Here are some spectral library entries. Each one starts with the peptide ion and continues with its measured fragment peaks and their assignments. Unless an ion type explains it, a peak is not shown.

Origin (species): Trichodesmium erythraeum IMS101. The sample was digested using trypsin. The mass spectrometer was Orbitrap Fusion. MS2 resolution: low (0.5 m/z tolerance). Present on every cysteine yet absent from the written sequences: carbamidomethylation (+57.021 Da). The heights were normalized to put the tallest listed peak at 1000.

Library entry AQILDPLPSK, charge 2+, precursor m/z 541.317
[129.1, 271] y1-H2O
[147.1, 159] y1
[183.1, 320] b2-NH3
[200.1, 765] b2
[234.1, 119] y2
[313.2, 173] b3
[331.2, 1000] y3
[523.3, 139] b5-H2O or y5-H2O
[656.3, 121] y6
[769.4, 251] y7
[770.5, 116] y7 isotope
[882.4, 277] y8
[883.5, 140] y8 isotope
Certainty: 99%

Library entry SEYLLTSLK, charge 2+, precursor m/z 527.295
[129.1, 503] y1-H2O
[136.1, 1000] Y immonium
[147.0, 690] y1
[189.1, 784] a2
[217.0, 477] b2
[380.1, 448] b3
[448.3, 685] y4
[561.3, 542] y5
[674.4, 593] y6
[837.4, 933] y7
[838.4, 441] y7 isotope
Certainty: 99%

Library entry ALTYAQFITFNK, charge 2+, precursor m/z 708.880
[136.1, 490] Y immonium
[157.2, 1000] a2
[185.1, 537] b2
[261.1, 538] y2
[268.1, 331] b3-H2O
[286.1, 410] b3
[408.2, 493] y3
[509.3, 777] y4
[622.4, 327] y5
[769.4, 436] y6
[880.5, 295] y7-NH3 or a8
[968.5, 417] y8
Certainty: 99%

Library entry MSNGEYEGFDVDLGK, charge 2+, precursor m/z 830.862
[204.2, 462] y2
[315.1, 428] b3-H2O
[317.2, 558] y3
[432.2, 923] y4
[636.4, 398] y11^2+
[646.3, 703] y6
[850.3, 1000] y8
[851.4, 634] y8 isotope
[1142.5, 455] y10
Certainty: 99%

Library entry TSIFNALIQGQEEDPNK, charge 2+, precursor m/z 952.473
[284.1, 417] b3-H2O
[341.1, 277] y3-NH3
[358.2, 1000] y3
[473.2, 341] y4
[602.2, 234] y5
[616.3, 169] b6-H2O
[730.2, 253] b7-NH3
[731.3, 185] y6
[916.3, 589] y8
[917.3, 291] y8 isotope
[1027.4, 290] y9-NH3 or b10-H2O
[1044.4, 177] y9
[1045.4, 236] b10
[1140.5, 174] y10-NH3
[1157.5, 427] y10
Certainty: 99%